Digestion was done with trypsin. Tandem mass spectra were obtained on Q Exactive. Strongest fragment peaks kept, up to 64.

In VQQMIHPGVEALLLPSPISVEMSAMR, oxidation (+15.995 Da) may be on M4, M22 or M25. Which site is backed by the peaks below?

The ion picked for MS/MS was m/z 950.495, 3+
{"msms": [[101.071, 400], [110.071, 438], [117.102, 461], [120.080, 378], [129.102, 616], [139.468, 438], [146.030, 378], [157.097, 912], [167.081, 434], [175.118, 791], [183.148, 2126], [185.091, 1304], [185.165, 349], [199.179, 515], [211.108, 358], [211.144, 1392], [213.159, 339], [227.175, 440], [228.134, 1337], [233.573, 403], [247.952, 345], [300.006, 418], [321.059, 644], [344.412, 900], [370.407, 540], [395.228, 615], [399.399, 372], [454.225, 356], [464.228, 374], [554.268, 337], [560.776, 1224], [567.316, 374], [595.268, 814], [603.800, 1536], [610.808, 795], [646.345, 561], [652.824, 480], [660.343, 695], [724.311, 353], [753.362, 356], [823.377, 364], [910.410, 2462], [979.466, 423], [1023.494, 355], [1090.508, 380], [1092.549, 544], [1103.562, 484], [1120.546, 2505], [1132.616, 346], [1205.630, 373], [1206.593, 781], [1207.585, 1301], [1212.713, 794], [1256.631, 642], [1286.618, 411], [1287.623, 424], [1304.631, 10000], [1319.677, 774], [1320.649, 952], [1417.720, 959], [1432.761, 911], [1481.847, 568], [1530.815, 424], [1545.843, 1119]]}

Modification at M4 explains y8 at 910.410, y10 at 1120.546 and y12 at 1304.631; modification at M22 does not. Supporting ion data: y8 at 910.410, y10 at 1120.546 and y12 at 1304.631. Fit: M4, not M25. The site of modification is M4; the peptide is VQQM(ox)IHPGVEALLLPSPISVEMSAMR.

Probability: 98%
Peak assignments:
| m/z | ion |
|---|---|
| 101.071 | immonium Q |
| 110.071 | immonium H |
| 129.102 | internal GV-CO |
| 157.097 | internal GV |
| 167.081 | internal PS-H2O |
| 175.118 | y1 |
| 183.148 | internal LP-CO |
| 185.091 | internal PS |
| 199.179 | internal LL-CO |
| 211.108 | b2-NH3 |
| 211.144 | internal LP |
| 227.175 | internal LL |
| 228.134 | b2 |
| 395.228 | internal LPSP |
| 454.225 | b8^2+ |
| 464.228 | y4 |
| 560.776 | y10^2+ |
| 567.316 | internal PGVEAL |
| 595.268 | y5 |
| 603.800 | b11^2+ |
| 652.824 | y12^2+ |
| 660.343 | b12^2+ |
| 724.311 | y6 |
| 823.377 | y7 |
| 910.410 | y8 |
| 1023.494 | y9 |
| 1120.546 | y10 |
| 1206.593 | b11 |
| 1207.585 | y11 |
| 1286.618 | y12-H2O |
| 1287.623 | y12-H2O 13C |
| 1304.631 | y12 |
| 1319.677 | b12 |
| 1417.720 | y13 |
| 1432.761 | b13 |
| 1481.847 | b14-CH4SO |
| 1545.843 | b14 |